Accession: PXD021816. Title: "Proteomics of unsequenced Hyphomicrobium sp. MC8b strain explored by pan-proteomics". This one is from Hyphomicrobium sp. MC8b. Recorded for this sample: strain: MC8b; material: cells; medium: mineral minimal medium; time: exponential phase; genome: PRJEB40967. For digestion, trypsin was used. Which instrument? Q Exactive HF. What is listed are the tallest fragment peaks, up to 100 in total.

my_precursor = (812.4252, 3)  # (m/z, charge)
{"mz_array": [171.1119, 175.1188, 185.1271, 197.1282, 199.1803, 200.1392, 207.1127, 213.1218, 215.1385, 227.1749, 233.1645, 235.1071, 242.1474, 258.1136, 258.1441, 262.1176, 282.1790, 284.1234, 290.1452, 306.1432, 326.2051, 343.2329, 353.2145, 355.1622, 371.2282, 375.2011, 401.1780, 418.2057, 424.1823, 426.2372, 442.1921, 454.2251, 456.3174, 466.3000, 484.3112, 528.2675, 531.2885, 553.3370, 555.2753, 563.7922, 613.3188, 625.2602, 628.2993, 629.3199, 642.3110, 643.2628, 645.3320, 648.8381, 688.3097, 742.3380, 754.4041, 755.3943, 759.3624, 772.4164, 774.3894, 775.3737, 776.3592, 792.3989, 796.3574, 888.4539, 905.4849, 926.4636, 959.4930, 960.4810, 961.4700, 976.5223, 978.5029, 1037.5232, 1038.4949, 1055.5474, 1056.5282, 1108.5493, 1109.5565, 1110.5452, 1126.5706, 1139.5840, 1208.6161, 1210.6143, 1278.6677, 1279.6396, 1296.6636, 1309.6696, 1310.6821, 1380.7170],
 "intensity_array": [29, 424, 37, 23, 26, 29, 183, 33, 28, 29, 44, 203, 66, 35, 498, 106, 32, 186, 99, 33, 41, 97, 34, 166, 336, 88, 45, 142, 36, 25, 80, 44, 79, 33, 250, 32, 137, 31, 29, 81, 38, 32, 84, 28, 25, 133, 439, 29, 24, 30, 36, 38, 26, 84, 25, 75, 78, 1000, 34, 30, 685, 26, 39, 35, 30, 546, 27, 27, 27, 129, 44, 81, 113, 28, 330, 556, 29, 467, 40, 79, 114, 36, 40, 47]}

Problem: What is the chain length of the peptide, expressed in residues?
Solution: Residue count: 23.

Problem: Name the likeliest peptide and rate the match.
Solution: TGVLISNSPGEAVAYAIFNLQDR, probability 99%

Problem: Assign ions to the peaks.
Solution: 175.12: y1, 290.15: y2, 418.21: y3, 531.29: y4, 645.33: y5, 792.40: y6, 905.48: y7, 976.52: y8, 1139.58: y9, 1210.61: y10, 1309.67: y11, 1380.72: y12, 755.39: y13²⁺, 258.14: b3, 371.23: b4, 484.31: b5, 772.42: b8, 1055.55: b11, 1126.57: b12, 1296.66: b14, 401.18: y3-NH3, 628.30: y5-NH3, 774.39: y6-H2O, 775.37: y6-NH3, 888.45: y7-NH3, 959.49: y8-NH3, 353.21: b4-H2O, 466.30: b5-H2O, 553.34: b6-H2O, 754.40: b8-H2O, 1037.52: b11-H2O, 1038.49: b11-NH3, 1108.55: b12-H2O, 1109.56: b12-NH3, 1208.62: b13-NH3, 1278.67: b14-H2O, 1279.64: b14-NH3, 343.23: a4, 456.32: a5, 171.11: AV internal, 185.13: AI internal, 199.18: LI-CO internal, 207.11: AY-CO internal, 227.17: LI internal, 235.11: AY internal, 242.15: LQ internal, 262.12: FN internal, 284.12: PGE internal, 306.14: AYA internal, 355.16: PGEA internal, 375.20: IFN internal, 1310.68: y11+i

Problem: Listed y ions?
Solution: y1, y2, y3, y4, y5, y6, y7, y8, y9, y10, y11, y12 and y13.

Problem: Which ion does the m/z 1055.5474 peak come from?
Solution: m/z: 1055.5474 | Ion: b11 | Description: the first 11 residues (TGVLISNSPGE), charge 1+